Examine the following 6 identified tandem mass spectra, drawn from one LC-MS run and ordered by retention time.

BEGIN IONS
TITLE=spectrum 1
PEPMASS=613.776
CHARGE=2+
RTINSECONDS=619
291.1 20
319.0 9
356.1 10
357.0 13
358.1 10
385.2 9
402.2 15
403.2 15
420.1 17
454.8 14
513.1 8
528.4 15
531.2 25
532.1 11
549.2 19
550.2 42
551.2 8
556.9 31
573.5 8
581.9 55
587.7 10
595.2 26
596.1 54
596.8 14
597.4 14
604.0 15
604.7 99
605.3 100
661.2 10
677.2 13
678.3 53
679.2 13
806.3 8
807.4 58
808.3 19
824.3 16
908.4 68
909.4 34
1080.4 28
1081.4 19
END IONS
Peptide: GGGFTEQM[+15.9949]QQK
Certainty: almost certain, 99%
Backbone bonds with an ion: 8 of 10
Fragment annotation:
291.1: a4
319.0: b4
385.2: y3-18
402.2: b5-18
403.2: y3
420.1: b5
454.8: y7(2+)
528.4: y8(2+)
531.2: b6-18
532.1: b6-18 iso1
549.2: b6
550.2: y4
551.2: y4 iso1
556.9: y9(2+)
604.7: prec-18(2+)
661.2: y5-17
677.2: b7
678.3: y5
679.2: y5 iso1
806.3: b8-18
807.4: y6
808.3: y6 iso1
824.3: b8
908.4: y7
909.4: y7 iso1
1080.4: b10
1081.4: b10 iso1

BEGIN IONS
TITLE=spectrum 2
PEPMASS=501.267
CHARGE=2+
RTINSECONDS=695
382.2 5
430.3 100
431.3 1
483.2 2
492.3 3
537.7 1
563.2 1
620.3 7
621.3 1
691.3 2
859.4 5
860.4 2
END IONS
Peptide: AAPAAGSTLDK
Certainty: highly likely, 90%
Backbone bonds with an ion: 2 of 10
Fragment annotation:
382.2: b5
430.3: y9(2+)
492.3: prec-18(2+)
620.3: y6
621.3: y6 iso1
859.4: y9
860.4: y9 iso1

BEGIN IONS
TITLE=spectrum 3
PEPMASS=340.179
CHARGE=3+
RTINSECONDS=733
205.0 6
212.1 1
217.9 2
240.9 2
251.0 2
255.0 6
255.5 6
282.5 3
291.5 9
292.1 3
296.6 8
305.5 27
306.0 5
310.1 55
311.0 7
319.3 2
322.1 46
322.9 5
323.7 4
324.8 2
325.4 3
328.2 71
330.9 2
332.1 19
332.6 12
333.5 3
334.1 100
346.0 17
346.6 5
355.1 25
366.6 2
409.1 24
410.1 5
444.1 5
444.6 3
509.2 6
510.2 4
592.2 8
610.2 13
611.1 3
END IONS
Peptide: LHEETVYK
Certainty: highly likely, 95%
Backbone bonds with an ion: 4 of 7
Fragment annotation:
251.0: b2
292.1: y2-18
296.6: b5-18(2+) or y7-18(3+)
305.5: b5(2+)
310.1: y2
334.1: prec-18(3+)
346.0: b6-18(2+)
355.1: b6(2+)
409.1: y3
410.1: y3 iso1
509.2: b4
592.2: b5-18
610.2: b5
611.1: b5 iso1

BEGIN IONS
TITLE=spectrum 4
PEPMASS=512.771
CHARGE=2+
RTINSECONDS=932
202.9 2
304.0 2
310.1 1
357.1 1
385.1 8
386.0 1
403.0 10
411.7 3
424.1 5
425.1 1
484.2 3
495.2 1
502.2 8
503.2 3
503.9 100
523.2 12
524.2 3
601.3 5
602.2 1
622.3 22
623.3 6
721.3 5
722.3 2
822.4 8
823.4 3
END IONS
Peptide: SDTVVVNYK
Certainty: almost certain, 99%
Backbone bonds with an ion: 6 of 8
Fragment annotation:
304.0: b3
310.1: y2
385.1: b4-18
386.0: b4-18 iso1
403.0: b4
411.7: y7(2+)
424.1: y3
425.1: y3 iso1
484.2: b5-18
502.2: b5
503.2: b5 iso1
503.9: prec-18(2+)
523.2: y4
524.2: y4 iso1
601.3: b6
602.2: b6 iso1
622.3: y5
623.3: y5 iso1
721.3: y6
722.3: y6 iso1
822.4: y7
823.4: y7 iso1

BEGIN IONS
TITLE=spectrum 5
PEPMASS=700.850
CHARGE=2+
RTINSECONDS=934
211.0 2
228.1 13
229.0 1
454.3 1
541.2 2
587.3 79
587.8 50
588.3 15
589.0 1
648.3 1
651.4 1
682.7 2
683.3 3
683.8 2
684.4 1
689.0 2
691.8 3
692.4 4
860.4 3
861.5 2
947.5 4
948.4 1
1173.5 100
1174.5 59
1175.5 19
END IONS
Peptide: VQPESPDTVVSDK
Certainty: highly likely, 90%
Backbone bonds with an ion: 3 of 12
Fragment annotation:
211.0: b2-17
228.1: b2
541.2: b5
587.3: y11(2+)
691.8: prec-18(2+)
860.4: y8
861.5: y8 iso1
947.5: y9
948.4: y9 iso1
1173.5: y11
1174.5: y11 iso1

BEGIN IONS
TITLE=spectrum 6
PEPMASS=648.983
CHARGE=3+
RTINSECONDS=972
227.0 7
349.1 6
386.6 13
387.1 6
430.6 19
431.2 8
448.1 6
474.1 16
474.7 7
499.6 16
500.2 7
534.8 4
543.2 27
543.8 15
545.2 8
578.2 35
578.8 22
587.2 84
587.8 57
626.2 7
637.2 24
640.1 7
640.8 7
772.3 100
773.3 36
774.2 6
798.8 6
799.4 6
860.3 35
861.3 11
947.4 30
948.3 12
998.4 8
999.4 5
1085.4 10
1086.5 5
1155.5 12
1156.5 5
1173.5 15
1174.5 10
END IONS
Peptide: KGETEVQPESPDTVVSDK
Certainty: highly likely, 90%
Backbone bonds with an ion: 6 of 17
Fragment annotation:
349.1: y3
386.6: b7(2+)
430.6: y8(2+)
448.1: y4
474.1: y9(2+)
499.6: b9(2+)
543.2: b10(2+)
545.2: b5
578.2: y11-18(2+)
587.2: y11(2+)
626.2: b6-18
772.3: b7
773.3: b7 iso1
798.8: b15(2+)
860.3: y8
861.3: y8 iso1
947.4: y9
948.3: y9 iso1
998.4: b9
999.4: b9 iso1
1085.4: b10
1086.5: b10 iso1
1155.5: y11-18
1173.5: y11
1174.5: y11 iso1

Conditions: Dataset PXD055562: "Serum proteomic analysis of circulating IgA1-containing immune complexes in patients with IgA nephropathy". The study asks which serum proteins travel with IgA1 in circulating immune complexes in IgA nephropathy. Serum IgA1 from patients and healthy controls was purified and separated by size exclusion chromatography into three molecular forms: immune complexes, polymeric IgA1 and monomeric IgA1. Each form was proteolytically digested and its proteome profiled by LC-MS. The sample: organism: Homo sapiens; material: blood serum; extract: polymeric IgA1 fraction. Cleavage enzyme: trypsin. Source instrument: LTQ Orbitrap Velos. MS2 resolution: low (0.5 m/z tolerance).